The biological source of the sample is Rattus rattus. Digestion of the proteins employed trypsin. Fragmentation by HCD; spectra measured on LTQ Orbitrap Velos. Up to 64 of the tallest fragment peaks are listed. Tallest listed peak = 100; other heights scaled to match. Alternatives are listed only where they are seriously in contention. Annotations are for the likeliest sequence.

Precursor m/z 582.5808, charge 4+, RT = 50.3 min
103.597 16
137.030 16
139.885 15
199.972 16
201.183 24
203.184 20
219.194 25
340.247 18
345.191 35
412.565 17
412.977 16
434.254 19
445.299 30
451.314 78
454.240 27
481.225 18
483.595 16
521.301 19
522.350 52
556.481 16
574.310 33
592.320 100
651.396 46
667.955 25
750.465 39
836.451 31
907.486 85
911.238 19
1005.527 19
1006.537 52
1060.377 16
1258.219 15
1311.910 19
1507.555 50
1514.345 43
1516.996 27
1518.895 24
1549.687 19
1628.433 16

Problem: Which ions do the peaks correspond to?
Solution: y1 +K(+304.21) 451.31, y2 +A 522.35, y3 +E 651.40, y4 +V 750.47, b1 +(+304.21)-E 434.25, b2 +S 521.30, b3 +A 592.32, b5 +PF 836.45, b6 +A 907.49, b7 +V 1006.54, b3-H2O 574.31

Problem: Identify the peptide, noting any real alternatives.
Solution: (+304.21)-ESAPFAVIGSNTVVEAK(+304.21), probability 0.99

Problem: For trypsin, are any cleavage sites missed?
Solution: None.

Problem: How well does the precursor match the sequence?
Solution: m/z (calc) = 582.5821; error = -2.3 ppm.

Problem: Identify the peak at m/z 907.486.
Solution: Peak at m/z 907.486, assigned b6: the first 6 residues (ESAPFA), charge 1+.